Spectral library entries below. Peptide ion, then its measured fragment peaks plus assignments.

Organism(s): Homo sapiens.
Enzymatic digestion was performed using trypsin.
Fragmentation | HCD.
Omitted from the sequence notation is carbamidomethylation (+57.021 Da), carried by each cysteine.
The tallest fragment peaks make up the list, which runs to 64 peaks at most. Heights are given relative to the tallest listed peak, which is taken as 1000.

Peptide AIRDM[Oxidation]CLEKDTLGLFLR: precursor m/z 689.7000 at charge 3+
1. 101.071 [83]
2. 102.055 [135] [Imm-E]
3. 110.072 [135]
4. 115.087 [51]
5. 120.081 [321] [Imm-F]
6. 129.102 [1000]
7. 130.086 [54]
8. 133.043 [60] [Imm-C(cam)]
9. 136.076 [206]
10. 143.118 [49]
11. 147.113 [90]
12. 157.134 [190] [a(2)]
13. 158.092 [57] [y(1)-NH3]
14. 159.092 [49]
15. 173.128 [108]
16. 175.119 [349] [y(1)]
17. 185.128 [56] [b(2)]
18. 187.144 [69] [internal TL-CO]
19. 197.128 [48] [internal TL-H2O]
20. 201.124 [74]
21. 215.139 [57] [internal TL]
22. 217.082 [54] [internal DT]
23. 226.118 [96]
24. 233.165 [57] [internal LF-CO]
25. 240.134 [193]
26. 244.128 [60] [internal KD]
27. 261.160 [47] [internal LF]
28. 271.176 [59] [y(2)-NH3]
29. 288.202 [45] [y(2)]
30. 310.662 [109]
31. 318.182 [46] [internal GLF]
32. 341.228 [49] [b(3)]
33. 424.710 [46]
34. 435.272 [96] [y(3)]
35. 456.256 [107] [b(4)]
36. 531.818 [57] [y(9)(2+)]
37. 548.358 [76] [y(4)]
38. 583.782 [78]
39. 592.789 [144]
40. 603.291 [71] [b(5)]
41. 605.377 [685] [y(5)]
42. 624.787 [71] [b(10)(2+)]
43. 643.313 [53]
44. 662.360 [62]
45. 668.364 [104] [parent-CH4SO(3+)]
46. 671.333 [48]
47. 672.317 [76]
48. 699.321 [133] [b(6)-CH4SO]
49. 718.460 [334] [y(6)]
50. 735.327 [54] [a(6)]
51. 763.319 [149] [b(6)]
52. 784.413 [161]
53. 812.407 [121] [b(7)-CH4SO]
54. 819.508 [483] [y(7)]
55. 848.410 [94] [a(7)]
56. 876.404 [117] [b(7)]
57. 913.458 [154]
58. 916.530 [47] [y(8)-H2O]
59. 934.536 [623] [y(8)]
60. 941.451 [303] [b(8)-CH4SO]
61. 958.476 [67]
62. 1005.450 [188] [b(8)]
63. 1062.634 [163] [y(9)]
64. 1191.674 [66] [y(10)]
Certainty: 90%

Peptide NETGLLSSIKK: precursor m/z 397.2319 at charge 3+
1. 110.071 [40]
2. 120.081 [232]
3. 129.102 [638] [y(1)-H2O]
4. 130.086 [96] [y(1)-NH3]
5. 136.076 [40]
6. 143.118 [186] [internal GL-CO]
7. 147.113 [157] [y(1)]
8. 157.060 [71]
9. 159.077 [84] [internal TG]
10. 171.113 [96] [internal GL]
11. 173.128 [105] [internal LS-CO]
12. 175.119 [89]
13. 181.061 [70]
14. 185.056 [39]
15. 199.071 [84]
16. 199.181 [119]
17. 201.123 [66] [internal LS]
18. 216.098 [216] [a(2)]
19. 226.082 [134] [b(2)-H2O]
20. 233.165 [34]
21. 234.124 [68]
22. 237.990 [138]
23. 238.165 [81] [y(4)(2+)]
24. 242.186 [68] [internal IK]
25. 244.093 [150] [b(2)]
26. 257.198 [32] [y(2)-H2O]
27. 265.081 [35]
28. 270.144 [77]
29. 272.161 [118] [internal TGL]
30. 275.208 [252] [y(2)]
31. 281.681 [209] [y(5)(2+)]
32. 281.980 [210]
33. 295.011 [290]
34. 295.996 [44]
35. 298.104 [76]
36. 305.991 [1000]
37. 311.087 [97]
38. 319.531 [106]
39. 338.223 [340] [y(6)(2+)]
40. 346.183 [87]
41. 362.547 [32]
42. 365.873 [90]
43. 367.124 [39]
44. 374.208 [33]
45. 379.548 [34]
46. 379.876 [38]
47. 383.232 [33]
48. 385.880 [106]
49. 388.292 [117] [y(3)]
50. 394.766 [40] [y(7)(2+)]
51. 423.276 [191] [y(8)(2+)]
52. 453.196 [34]
53. 473.799 [147] [y(9)(2+)]
54. 475.323 [306] [y(4)]
55. 478.793 [72]
56. 481.194 [117]
57. 509.306 [73]
58. 529.325 [36]
59. 532.255 [161]
60. 562.356 [846] [y(5)]
61. 594.280 [33]
62. 675.440 [570] [y(6)]
63. 788.526 [39] [y(7)]
64. 845.543 [110] [y(8)]
Certainty: 99%

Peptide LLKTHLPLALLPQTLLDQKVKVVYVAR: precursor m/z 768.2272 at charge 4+
1. 115.087 [29]
2. 129.102 [52]
3. 175.119 [34] [y(1)]
4. 183.149 [49] [internal LP-CO]
5. 199.180 [131] [a(2)]
6. 211.144 [43] [internal LP]
7. 226.118 [114] [internal PQ]
8. 227.175 [56] [b(2)]
9. 244.165 [50]
10. 282.180 [51] [internal PLA]
11. 327.165 [63] [internal PQT]
12. 352.197 [37] [internal THL]
13. 395.264 [40] [internal LPLA]
14. 437.779 [41]
15. 440.248 [37] [internal LPQT]
16. 494.320 [170] [b(9)(2+)]
17. 508.286 [50] [y(4)]
18. 528.352 [37]
19. 536.864 [85]
20. 550.862 [299] [b(10)(2+)]
21. 586.860 [34] [y(10)-NH3(2+)]
22. 593.402 [57]
23. 595.384 [37]
24. 595.876 [31]
25. 607.350 [40] [y(5)]
26. 607.402 [63] [b(11)(2+)]
27. 607.904 [73] [b(11)(2+) 13C]
28. 613.700 [40]
29. 614.032 [51]
30. 619.702 [291] [y(16)(3+)]
31. 657.396 [28] [y(17)(3+)]
32. 668.360 [59] [internal PQTLLD]
33. 706.446 [141]
34. 709.429 [56] [y(12)(2+)]
35. 761.467 [39]
36. 765.970 [66] [y(13)(2+)]
37. 816.494 [185] [y(14)(2+)]
38. 819.541 [31]
39. 834.516 [95] [y(7)]
40. 872.017 [44] [y(15)-NH3(2+)]
41. 874.549 [84]
42. 880.480 [56]
43. 881.025 [69]
44. 881.506 [28]
45. 882.465 [31]
46. 911.532 [39]
47. 920.045 [53] [y(16)-H2O(2+)]
48. 920.542 [88] [y(16)-NH3(2+)]
49. 926.483 [52]
50. 929.050 [1000] [y(16)(2+)]
51. 933.587 [83] [y(8)]
52. 985.590 [50] [y(17)(2+)]
53. 986.095 [76] [y(17)(2+) 13C]
54. 987.633 [184] [b(9)]
55. 990.015 [33]
56. 1042.137 [29] [y(18)(2+)]
57. 1042.625 [29]
58. 1061.678 [43] [y(9)]
59. 1100.717 [192] [b(10)]
60. 1183.219 [30]
61. 1189.739 [70] [y(10)]
62. 1213.799 [161] [b(11)]
63. 1304.763 [64] [y(11)]
64. 1417.854 [41] [y(12)]
Certainty: 95%

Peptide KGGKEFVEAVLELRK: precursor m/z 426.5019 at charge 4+
1. 102.055 [258] [Imm-E]
2. 110.072 [111]
3. 115.087 [65]
4. 120.081 [849] [Imm-F]
5. 129.102 [1000] [y(1)-H2O]
6. 130.086 [126] [y(1)-NH3]
7. 136.076 [133]
8. 143.118 [143]
9. 147.113 [203] [y(1)]
10. 157.133 [67]
11. 158.092 [128]
12. 171.149 [174]
13. 175.119 [234]
14. 177.101 [77]
15. 183.149 [73]
16. 185.165 [80]
17. 186.124 [106] [b(2)]
18. 187.144 [90]
19. 189.087 [123]
20. 197.128 [123]
21. 199.181 [96]
22. 201.087 [103]
23. 201.123 [112]
24. 201.160 [94]
25. 203.128 [74]
26. 215.139 [136]
27. 217.082 [146]
28. 219.149 [116]
29. 229.118 [140]
30. 238.180 [108]
31. 244.166 [87]
32. 253.166 [67]
33. 264.167 [68] [y(4)-H2O(2+)]
34. 266.212 [66]
35. 275.208 [77]
36. 288.203 [288]
37. 301.668 [74]
38. 329.716 [104] [y(5)(2+)]
39. 351.202 [101]
40. 353.217 [63]
41. 359.203 [109]
42. 359.717 [90]
43. 366.221 [111]
44. 371.239 [67] [b(4)]
45. 399.231 [70]
46. 416.298 [410] [y(3)]
47. 417.245 [179]
48. 445.289 [124]
49. 451.244 [79]
50. 462.271 [109]
51. 465.242 [98] [b(9)-NH3(2+)]
52. 472.286 [68]
53. 473.754 [81] [b(9)(2+)]
54. 481.278 [65]
55. 527.330 [93] [y(4)-H2O]
56. 530.329 [178]
57. 545.341 [582] [y(4)]
58. 594.367 [111]
59. 603.362 [112]
60. 648.318 [92]
61. 658.425 [434] [y(5)]
62. 757.496 [90] [y(6)]
63. 761.400 [100]
64. 828.530 [73] [y(7)]
Certainty: 99%